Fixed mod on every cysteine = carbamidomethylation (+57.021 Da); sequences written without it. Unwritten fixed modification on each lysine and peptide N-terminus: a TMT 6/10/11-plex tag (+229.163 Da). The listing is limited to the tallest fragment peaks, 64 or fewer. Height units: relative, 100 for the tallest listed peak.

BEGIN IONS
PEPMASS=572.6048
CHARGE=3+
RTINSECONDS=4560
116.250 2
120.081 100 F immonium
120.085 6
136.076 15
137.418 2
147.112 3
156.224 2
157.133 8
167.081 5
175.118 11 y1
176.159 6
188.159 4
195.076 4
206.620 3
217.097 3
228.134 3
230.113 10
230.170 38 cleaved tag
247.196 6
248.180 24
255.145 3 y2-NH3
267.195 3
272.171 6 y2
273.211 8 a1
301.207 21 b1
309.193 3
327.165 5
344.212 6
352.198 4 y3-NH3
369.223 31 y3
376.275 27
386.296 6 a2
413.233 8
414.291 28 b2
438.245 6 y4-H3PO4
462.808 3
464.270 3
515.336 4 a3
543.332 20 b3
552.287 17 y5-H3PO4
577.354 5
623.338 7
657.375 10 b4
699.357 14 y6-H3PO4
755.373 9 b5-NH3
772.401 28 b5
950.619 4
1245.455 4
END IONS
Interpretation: ALENDFFNS[Phospho]PPR - near certain, 99%
Modifications: phosphorylation on S9
Elemental formula: C71[13C]4H112N18[15N]O25P
Calculated monoisotopic mass: 1714.7919 Da
Precursor mass error: +0.4 ppm
Cleavages seen: 8 of 11
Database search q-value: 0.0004
Neutral mass: 1714.793 Da
Residues the ladder does not order: F6-S9

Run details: Sample from Homo sapiens. The peptides result from digestion with trypsin. For these measurements the instrument was Q Exactive.